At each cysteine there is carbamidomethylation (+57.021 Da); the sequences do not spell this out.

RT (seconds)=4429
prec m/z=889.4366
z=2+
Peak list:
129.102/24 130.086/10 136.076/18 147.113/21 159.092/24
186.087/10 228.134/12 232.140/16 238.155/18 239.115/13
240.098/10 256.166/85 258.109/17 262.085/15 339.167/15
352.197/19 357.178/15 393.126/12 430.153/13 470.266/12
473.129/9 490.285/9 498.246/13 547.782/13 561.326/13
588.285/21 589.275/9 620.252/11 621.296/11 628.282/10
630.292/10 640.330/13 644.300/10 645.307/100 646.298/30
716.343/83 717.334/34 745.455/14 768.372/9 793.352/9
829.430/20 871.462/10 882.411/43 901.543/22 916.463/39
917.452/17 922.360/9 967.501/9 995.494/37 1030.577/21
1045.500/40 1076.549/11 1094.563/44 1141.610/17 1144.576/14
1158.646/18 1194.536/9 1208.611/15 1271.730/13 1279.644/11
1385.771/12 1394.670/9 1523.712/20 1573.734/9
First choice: M(+15.99)NMNLQEGVALATELK (likely, 70%) or MNM(+15.99)NLQEGVALATELK (unlikely, 20%)
Protein's organism: Segatella baroniae | Observed mass: 1776.859 Da
Interpreted peaks (first sequence):
129.102,y1-H2O
130.086,y1-NH3
147.113,y1
262.085,b2
393.126,b3
490.285,y4
561.326,y5
620.252,b5
745.455,y7
901.543,y9
1030.577,y10
1141.610,y11-NH3
1158.646,y11
1271.730,y12
1385.771,y13

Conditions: Species sampled: Segatella baroniae B14. The sample: strain: B14; material: cells; medium: M2-B. The proteins were cleaved with trypsin. Tandem mass spectra were obtained on Q Exactive HF by means of HCD fragmentation.